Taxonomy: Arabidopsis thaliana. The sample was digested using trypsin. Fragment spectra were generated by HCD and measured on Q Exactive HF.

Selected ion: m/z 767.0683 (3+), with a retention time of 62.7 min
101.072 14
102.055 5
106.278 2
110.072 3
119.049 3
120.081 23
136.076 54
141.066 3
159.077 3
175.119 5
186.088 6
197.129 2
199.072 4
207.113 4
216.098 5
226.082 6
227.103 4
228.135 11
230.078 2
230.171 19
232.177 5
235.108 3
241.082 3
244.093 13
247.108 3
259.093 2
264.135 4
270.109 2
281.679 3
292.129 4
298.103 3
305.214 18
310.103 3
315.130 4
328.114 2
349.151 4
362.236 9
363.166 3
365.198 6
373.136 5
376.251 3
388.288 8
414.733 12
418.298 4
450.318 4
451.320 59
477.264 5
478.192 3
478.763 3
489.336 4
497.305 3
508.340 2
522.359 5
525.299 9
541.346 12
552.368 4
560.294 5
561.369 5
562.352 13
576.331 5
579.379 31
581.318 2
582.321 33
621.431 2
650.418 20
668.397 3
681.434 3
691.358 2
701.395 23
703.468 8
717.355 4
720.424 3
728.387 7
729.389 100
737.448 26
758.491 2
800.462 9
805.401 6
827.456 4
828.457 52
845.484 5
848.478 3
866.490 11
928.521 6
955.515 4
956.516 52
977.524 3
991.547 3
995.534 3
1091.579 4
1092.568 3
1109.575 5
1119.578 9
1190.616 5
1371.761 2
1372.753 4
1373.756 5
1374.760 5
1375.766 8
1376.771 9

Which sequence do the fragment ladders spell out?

The precursor ion (m/z 767.0683, charge 3+) has a neutral mass of 2298.183 Da.

With water plus a proton (19.018) as the starting point, the y ladder from the C-terminus reads:
y1 451.320: +432.302 = K(+304.21)
y2 579.379: +128.059 = Q
y3 650.418: +71.039 = A
y4 737.448: +87.030 = S
y5 866.490: +129.042 = E
y6 995.534: +129.044 = E
y7 1109.575: +114.041 = N
From the final y ion to the whole peptide (MH+): 1189.62 = an open gap

With a proton (1.007) as the starting point, the b ladder from the N-terminus reads:
b1 362.236: +361.229 = G with the terminal +304.21
b2 525.299: +163.063 = Y
b3 582.321: +57.022 = G
b4 729.389: +147.068 = F
b5 828.457: +99.068 = V
b6 956.516: +128.059 = Q
b7 1119.578: +163.062 = Y
b8 1190.616: +71.038 = A

(+304.21)-GYGFVQYANEESAQK(+304.21) is the matched peptide, and its calculated mass is 2298.178 Da.

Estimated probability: 99%
Assigned peaks:
* 101.072 = immonium Q
* 102.055 = immonium E
* 120.081 = immonium F
* 136.076 = immonium Y
* 141.066 = internal-SA-H2O
* 159.077 = internal-SA
* 186.088 = internal-AN
* 207.113 = internal-YA-CO
* 216.098 = internal-NE-CO
* 226.082 = internal-NE-H2O
* 228.135 = internal-VQ
* 235.108 = internal-YA
* 241.082 = internal-EE-H2O
* 244.093 = internal-NE
* 259.093 = internal-EE
* 264.135 = internal-QY-CO
* 281.679 = y2-NH3(2+)
* 292.129 = internal-QY
* 305.214 = tag ion
* 315.130 = internal-ANE
* 349.151 = internal-YAN
* 362.236 = b1
* 363.166 = internal-QYA
* 373.136 = internal-NEE
* 451.320 = y1
* 478.192 = internal-YANE
* 497.305 = a2
* 525.299 = b2
* 561.369 = y2-H2O
* 562.352 = y2-NH3
* 579.379 = y2
* 582.321 = b3
* 650.418 = y3
* 701.395 = a4
* 720.424 = y4-NH3
* 729.389 = b4
* 737.448 = y4
* 800.462 = a5
* 828.457 = b5
* 848.478 = y5-H2O
* 866.490 = y5
* 928.521 = a6
* 956.516 = b6
* 977.524 = y6-H2O
* 995.534 = y6
* 1091.579 = a7
* 1109.575 = y7
* 1119.578 = b7
* 1190.616 = b8